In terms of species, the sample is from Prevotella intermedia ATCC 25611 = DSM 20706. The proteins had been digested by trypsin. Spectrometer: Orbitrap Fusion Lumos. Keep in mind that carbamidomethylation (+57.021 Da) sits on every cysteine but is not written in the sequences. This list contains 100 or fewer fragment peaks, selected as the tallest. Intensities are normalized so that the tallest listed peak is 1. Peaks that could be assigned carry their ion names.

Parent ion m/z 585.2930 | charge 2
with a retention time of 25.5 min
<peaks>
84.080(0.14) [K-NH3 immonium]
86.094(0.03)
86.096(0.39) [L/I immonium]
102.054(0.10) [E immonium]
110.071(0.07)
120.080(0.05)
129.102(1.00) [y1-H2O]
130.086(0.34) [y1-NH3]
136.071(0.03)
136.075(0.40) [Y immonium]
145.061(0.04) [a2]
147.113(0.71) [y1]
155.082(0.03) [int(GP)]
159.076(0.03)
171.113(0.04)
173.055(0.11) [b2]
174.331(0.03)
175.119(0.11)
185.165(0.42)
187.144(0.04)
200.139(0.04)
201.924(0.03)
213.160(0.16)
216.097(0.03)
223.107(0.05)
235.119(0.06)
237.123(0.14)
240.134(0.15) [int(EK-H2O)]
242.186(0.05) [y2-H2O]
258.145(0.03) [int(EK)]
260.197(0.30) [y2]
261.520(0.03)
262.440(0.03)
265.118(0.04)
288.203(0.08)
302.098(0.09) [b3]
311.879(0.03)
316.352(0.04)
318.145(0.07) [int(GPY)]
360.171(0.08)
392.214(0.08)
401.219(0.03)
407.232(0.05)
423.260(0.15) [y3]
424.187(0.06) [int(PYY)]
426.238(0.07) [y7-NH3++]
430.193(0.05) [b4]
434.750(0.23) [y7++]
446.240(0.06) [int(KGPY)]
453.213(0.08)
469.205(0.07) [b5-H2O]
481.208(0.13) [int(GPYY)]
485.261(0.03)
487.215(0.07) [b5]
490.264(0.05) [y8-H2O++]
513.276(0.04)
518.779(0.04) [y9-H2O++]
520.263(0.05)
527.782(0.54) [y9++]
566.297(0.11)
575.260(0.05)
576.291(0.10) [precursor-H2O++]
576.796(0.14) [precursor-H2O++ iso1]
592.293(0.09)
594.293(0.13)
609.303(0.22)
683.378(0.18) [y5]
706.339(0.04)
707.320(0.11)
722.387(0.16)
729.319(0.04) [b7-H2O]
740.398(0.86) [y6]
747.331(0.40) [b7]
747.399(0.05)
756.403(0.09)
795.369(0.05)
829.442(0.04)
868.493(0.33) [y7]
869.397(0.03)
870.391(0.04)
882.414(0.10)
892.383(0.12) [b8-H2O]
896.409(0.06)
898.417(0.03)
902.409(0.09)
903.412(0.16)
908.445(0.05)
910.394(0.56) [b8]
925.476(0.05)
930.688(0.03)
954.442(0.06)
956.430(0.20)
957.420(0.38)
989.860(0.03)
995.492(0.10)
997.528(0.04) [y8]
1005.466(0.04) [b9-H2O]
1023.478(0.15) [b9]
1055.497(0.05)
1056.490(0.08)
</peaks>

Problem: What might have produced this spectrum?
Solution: DGEKGPYYIK - firm, 99%

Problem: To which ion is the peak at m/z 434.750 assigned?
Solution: m/z 434.750 is labelled y7++, which refers to the last 7 residues (KGPYYIK), charge 2+.